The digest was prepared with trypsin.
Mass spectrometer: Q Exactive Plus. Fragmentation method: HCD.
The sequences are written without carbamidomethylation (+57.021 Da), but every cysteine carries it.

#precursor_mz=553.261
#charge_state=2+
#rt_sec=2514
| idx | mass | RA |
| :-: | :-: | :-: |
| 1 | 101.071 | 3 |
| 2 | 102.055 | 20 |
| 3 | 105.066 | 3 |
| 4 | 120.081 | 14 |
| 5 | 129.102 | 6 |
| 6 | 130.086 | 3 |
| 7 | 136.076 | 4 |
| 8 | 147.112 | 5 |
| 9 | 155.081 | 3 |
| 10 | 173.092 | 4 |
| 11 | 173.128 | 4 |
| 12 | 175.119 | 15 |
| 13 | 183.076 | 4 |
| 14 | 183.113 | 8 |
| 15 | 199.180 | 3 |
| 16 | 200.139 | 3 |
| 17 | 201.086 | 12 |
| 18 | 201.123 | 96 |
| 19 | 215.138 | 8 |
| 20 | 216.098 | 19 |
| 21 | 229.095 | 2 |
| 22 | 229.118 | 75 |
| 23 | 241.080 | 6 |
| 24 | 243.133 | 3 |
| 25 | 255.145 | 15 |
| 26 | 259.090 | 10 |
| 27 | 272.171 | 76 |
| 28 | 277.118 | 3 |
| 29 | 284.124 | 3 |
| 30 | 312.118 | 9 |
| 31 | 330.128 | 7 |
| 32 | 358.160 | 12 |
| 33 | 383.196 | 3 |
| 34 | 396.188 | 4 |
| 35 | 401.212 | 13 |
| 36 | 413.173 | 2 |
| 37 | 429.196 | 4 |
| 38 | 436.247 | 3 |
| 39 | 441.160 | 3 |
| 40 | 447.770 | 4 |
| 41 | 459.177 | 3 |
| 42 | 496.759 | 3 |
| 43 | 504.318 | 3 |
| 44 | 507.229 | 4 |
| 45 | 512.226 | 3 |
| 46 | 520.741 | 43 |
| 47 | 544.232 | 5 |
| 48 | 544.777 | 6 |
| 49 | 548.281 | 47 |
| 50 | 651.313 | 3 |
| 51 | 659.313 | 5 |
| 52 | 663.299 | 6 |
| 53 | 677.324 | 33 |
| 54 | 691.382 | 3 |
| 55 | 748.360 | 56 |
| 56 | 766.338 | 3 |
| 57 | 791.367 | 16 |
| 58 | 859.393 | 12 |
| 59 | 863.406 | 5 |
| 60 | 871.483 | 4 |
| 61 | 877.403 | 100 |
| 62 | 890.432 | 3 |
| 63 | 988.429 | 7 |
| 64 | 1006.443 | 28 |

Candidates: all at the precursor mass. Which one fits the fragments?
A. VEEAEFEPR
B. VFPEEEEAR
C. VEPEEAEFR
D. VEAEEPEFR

A, that is, VEEAEFEPR. The b and y ion matches total 11 for A, 3 for B, 5 for C and 7 for D.

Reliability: firm, 99%
Matched peaks: {"imm(E)": 102.055, "imm(F)": 120.081, "int EA-CO": 173.092, "y1": 175.119, "int EA-H2O": 183.076, "int EA": 201.086, "a2": 201.123, "b2": 229.118, "int EE-H2O": 241.080, "y2-NH3": 255.145, "int EE": 259.090, "y2": 272.171, "int EF": 277.118, "int EEA-H2O": 312.118, "int EEA": 330.128, "b3": 358.160, "y3": 401.212, "b4": 429.196, "y4": 548.281, "y5-H2O": 659.313, "y5": 677.324, "y6": 748.360, "y7-H2O": 859.393, "y7": 877.403, "y8-H2O": 988.429, "y8": 1006.443}